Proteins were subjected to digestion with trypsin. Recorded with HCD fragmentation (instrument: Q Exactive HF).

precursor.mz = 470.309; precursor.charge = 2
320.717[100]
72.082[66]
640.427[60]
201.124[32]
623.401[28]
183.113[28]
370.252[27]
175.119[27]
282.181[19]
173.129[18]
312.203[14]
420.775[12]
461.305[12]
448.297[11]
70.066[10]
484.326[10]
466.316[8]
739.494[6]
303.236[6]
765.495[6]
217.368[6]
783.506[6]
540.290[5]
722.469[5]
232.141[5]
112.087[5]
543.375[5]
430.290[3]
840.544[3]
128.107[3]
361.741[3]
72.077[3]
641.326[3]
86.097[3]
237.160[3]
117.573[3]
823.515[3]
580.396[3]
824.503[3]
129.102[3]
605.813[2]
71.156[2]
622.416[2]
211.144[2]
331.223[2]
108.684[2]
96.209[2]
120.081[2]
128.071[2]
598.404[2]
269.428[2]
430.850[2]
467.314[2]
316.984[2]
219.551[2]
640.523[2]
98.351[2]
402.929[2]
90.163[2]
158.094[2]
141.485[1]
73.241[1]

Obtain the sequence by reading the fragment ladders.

Precursor (2+) at m/z 470.309: neutral mass 938.603 Da.

y series | from C-terminus | start H2O + H+ (19.018):
y1 175.119: +156.101 = R
y2 331.223: +156.104 = R
y3 430.290: +99.067 = V
y4 543.375: +113.085 = L/I
y5 640.427: +97.052 = P
y6 739.494: +99.067 = V
y7 840.544: +101.050 = T
End of the y ladder to MH+: 99.07 = V

The b-ion series, read from the N-terminus, with a start of 1.007 (one proton):
b2 201.124: +200.117 = a gap that fits L/I + S, or T + V (order open)
b(n) 765.495: +564.371 = an unread stretch
Final b -> MH+ less water: 156.11 = R

Peptide matched to the spectrum: VTVPLVRR, computed mass 938.603 Da. The mass differences alone cannot distinguish L from I.

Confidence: confident
Peaks accounted for: y1 175.12, y2 331.22, y3 430.29, y4 543.38, y5 640.43, y5^2 320.72, y6 739.49, y6^2 370.25, y7 840.54, y7^2 420.78, b2 201.12, b7 765.50, y1-NH3 158.09, y5-NH3 623.40, y5-NH3^2 312.20, y6-NH3 722.47, y6-NH3^2 361.74, y7-NH3 823.52, b2-H2O 183.11, b3-H2O 282.18, a2 173.13, parent-H2O^2 461.31, internal PL 211.14, internal PLVR 466.32, imm(P) 70.07, imm(V) 72.08, imm(L/I) 86.10, imm(R-NH3) 112.09